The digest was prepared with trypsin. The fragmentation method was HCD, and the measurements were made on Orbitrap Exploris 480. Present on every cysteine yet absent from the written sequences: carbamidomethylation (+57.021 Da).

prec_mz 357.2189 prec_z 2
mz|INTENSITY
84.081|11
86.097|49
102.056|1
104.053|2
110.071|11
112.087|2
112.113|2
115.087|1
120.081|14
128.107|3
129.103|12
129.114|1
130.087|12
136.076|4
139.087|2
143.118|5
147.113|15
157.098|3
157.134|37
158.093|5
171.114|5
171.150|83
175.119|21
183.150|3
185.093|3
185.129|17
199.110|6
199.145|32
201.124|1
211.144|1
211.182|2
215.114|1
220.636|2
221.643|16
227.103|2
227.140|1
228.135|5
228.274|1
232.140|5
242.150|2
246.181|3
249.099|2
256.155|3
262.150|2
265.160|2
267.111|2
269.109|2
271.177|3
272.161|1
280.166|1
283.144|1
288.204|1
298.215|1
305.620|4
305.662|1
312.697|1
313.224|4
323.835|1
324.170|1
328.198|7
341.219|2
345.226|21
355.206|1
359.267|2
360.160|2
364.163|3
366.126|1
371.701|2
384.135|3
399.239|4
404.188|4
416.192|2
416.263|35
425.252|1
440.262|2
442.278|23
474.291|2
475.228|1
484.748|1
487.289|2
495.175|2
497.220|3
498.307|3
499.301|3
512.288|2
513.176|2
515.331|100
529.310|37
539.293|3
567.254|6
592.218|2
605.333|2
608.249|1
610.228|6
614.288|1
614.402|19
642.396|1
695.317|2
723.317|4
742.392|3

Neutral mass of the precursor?
M = (m/z − 1.00728) × 2 = 712.423 Da.

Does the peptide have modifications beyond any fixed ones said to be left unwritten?
Modifications to report: none.

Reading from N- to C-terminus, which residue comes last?
It is arginine (R).

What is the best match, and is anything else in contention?
1) ALSPLGR: very high, 99%

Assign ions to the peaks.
{"y1": 175.119, "y2": 232.140, "y3": 345.226, "y4": 442.278, "y4^2+": 221.643, "y5": 529.310, "y5^2+": 265.160, "y6": 642.396, "b2": 185.129, "b3": 272.161, "y1-17": 158.093, "y2-17": 215.114, "y3-17": 328.198, "y4-17": 425.252, "y5-17": 512.288, "y5-18^2+": 256.155, "y6-18^2+": 312.697, "a2": 157.134, "L/I immonium": 86.097, "R-17 immonium": 112.087, "R immonium": 129.114}
Apparently also in the isolation window: VPEHMDLVK [z=3] - y1 147.113, y2 246.181, y3 359.267, y4 474.291, y5 605.333, y6 742.392